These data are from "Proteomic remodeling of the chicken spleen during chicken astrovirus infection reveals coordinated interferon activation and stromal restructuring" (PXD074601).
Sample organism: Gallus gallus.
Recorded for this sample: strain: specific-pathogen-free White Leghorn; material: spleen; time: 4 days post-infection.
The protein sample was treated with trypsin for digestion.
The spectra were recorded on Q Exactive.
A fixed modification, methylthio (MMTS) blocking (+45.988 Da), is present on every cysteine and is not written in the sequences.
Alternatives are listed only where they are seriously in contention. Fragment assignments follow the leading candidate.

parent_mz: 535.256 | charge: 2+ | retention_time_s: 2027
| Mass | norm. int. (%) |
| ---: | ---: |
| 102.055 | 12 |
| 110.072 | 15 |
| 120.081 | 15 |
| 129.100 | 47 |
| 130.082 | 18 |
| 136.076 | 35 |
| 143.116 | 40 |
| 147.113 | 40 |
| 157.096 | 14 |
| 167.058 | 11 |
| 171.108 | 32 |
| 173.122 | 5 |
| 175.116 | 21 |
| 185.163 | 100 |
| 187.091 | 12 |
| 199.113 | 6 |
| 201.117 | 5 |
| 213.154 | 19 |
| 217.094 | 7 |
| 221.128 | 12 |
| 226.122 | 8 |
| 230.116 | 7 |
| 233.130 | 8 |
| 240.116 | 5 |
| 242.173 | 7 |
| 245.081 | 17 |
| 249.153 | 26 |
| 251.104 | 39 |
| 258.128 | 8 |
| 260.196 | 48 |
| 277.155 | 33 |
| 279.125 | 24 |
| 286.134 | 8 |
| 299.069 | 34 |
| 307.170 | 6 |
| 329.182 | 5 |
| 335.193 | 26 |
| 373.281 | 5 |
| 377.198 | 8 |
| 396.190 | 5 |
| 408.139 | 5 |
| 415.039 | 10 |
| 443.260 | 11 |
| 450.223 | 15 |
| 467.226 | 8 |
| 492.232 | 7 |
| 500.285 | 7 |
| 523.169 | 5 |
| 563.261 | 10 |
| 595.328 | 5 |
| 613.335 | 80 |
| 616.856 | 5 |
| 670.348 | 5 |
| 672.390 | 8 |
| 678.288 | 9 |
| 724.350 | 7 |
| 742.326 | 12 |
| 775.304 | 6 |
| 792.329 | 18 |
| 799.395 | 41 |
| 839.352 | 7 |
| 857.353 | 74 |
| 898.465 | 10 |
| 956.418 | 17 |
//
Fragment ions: 147.113 -> y1+ +K | 335.193 -> y3+ +ST | 450.223 -> y4+ +D | 742.326 -> y6+ +EY | 857.353 -> y7+ +D | 956.418 -> y8+ +V | 185.163 -> a2+ | 408.139 -> int DEY | 523.169 -> int DEYD | 102.055 -> imm. E | 136.076 -> imm. Y
Candidate: LVDEYDSTK (0.99)
Monoisotopic mass: 1068.4975 Da
Explained intensity: 29%
Backbone bonds with an ion: 6 of 8
Protein: Secretogranin-3 (SCG3, A0A8V0ZIM1)
Position in protein: 168-176
Neutral mass: 1068.497 Da
Order taken from the database: E4-Y5, S7-T8